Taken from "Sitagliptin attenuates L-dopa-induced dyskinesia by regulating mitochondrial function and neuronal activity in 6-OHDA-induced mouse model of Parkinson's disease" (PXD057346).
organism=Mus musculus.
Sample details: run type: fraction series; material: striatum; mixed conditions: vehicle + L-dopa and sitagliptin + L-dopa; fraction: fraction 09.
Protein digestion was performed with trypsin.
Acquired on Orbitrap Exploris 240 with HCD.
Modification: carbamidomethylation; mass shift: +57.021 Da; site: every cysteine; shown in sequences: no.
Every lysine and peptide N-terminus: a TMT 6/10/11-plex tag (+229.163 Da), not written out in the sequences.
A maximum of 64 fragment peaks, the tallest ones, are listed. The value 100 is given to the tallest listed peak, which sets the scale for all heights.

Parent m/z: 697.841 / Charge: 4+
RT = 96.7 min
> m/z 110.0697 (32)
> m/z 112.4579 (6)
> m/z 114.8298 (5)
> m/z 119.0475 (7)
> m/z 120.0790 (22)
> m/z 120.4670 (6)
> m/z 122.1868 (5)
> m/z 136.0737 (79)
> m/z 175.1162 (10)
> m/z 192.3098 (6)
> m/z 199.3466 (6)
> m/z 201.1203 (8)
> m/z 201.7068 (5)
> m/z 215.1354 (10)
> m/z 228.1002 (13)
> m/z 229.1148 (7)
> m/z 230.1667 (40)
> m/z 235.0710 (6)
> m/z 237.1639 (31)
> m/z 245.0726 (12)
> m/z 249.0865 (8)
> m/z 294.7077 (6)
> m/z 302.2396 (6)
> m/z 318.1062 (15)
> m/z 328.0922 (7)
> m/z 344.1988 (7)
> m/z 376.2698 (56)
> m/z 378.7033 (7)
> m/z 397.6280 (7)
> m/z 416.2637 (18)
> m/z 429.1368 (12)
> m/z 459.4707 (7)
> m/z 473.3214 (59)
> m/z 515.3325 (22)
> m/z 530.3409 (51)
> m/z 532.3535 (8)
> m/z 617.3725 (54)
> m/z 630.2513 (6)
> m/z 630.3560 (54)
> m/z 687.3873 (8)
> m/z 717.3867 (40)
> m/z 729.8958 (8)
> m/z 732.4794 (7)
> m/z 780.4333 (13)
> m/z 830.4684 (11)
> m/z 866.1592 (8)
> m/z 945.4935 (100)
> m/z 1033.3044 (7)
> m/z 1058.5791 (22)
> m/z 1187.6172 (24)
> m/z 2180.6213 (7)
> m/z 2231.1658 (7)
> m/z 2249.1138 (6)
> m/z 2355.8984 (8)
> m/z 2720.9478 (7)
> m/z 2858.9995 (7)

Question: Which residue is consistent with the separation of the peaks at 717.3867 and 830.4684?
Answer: It works out to 113.0817, which fits leucine or isoleucine (L/I) (residue mass 113.0841).

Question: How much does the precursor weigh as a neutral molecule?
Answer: (m/z − 1.00728) × 4 = 2787.335 Da.

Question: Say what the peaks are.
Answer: imm. Y at 136.07, int(SL) at 201.12, int(TI) at 215.14, int(LD) at 229.11, intact tag at 230.17, int(SM(+15.99)) at 235.07, y2++ at 237.16, int(ED) at 245.07, int(M(+15.99)T) at 249.09, y1 at 376.27, b2 at 416.26, y2 at 473.32, b3 at 515.33, y3 at 530.34, y4 at 617.37, b4 at 630.36, b5 at 717.39, y5 at 780.43, b6 at 830.47, b7 at 945.49, b8 at 1058.58, b9 at 1187.62

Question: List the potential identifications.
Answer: SVVDSLDIESM(+15.99)TIEDEYSGPK
How sure: very strong

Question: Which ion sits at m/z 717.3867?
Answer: The peak at m/z 717.3867 comes from b5, that is, the first 5 residues (SVVDS), charge 1+.

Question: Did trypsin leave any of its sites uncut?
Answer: No missed cleavages.

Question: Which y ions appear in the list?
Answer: y1, y2, y3, y4 and y5.